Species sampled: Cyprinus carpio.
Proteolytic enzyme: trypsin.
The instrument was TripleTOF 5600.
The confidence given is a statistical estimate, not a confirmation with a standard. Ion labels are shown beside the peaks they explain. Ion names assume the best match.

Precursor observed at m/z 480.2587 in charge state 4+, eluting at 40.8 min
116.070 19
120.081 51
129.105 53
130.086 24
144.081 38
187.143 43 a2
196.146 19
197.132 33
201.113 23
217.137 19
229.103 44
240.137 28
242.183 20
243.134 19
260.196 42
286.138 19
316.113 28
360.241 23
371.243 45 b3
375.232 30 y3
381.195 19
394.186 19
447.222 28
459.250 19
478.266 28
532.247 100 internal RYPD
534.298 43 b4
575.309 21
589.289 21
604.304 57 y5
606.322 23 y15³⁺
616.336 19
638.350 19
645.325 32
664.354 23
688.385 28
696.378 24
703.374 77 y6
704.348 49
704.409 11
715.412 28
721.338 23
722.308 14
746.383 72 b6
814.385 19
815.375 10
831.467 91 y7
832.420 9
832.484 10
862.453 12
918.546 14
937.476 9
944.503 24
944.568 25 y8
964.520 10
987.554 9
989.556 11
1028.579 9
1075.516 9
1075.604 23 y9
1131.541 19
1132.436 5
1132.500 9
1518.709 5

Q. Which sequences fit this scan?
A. TIRYPDPMIKVNDTVR
ID confidence: 0.99
Alternatives: n/a

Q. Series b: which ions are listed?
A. b3, b4 and b6.

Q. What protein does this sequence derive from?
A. 40S ribosomal protein S4 (LOC109094323, A0A8C1CMU3), residues 146 to 161; the same sequence is also encoded elsewhere (other genes: 1).

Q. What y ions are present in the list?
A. y3, y5, y6, y7, y8, y9 and y15.